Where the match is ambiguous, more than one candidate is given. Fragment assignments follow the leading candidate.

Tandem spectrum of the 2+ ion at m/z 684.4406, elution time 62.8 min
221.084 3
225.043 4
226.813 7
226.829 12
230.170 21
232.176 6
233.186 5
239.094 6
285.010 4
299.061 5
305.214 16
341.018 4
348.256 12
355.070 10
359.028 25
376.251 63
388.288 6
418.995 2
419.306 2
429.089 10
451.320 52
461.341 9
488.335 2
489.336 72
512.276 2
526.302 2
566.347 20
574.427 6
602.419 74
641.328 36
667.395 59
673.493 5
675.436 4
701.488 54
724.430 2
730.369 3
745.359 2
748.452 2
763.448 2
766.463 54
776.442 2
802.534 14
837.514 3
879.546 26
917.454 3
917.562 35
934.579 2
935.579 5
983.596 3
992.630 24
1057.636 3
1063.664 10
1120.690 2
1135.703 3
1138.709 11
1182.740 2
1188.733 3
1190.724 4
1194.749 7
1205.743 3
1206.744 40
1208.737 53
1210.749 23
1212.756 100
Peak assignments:
451.320 y1+
566.347 y2+
667.395 y3+
766.463 y4+
879.546 y5+
992.630 y6+
376.251 b1+
489.336 b2+
602.419 b3+
701.488 b4+
802.534 b5+
917.562 b6+
748.452 y4-H2O+
348.256 a1+
461.341 a2+
574.427 a3+
673.493 a4+
675.436 parent-H2O++
305.214 tag ion
Call: [TMTpro]-ALIVTDK[TMTpro]
How sure: high, 99%
Monoisotopic mass: 1366.8681 Da
Precursor error: -1.1 ppm
Share of listed intensity explained: 56%
Cleavages seen: 6 of 6
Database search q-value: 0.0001
Observed mass: 1366.867 Da
Residues whose order the peaks leave open: none

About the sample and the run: Peptides were produced with trypsin as the protease. Mass spectrometer used: Orbitrap Fusion Lumos.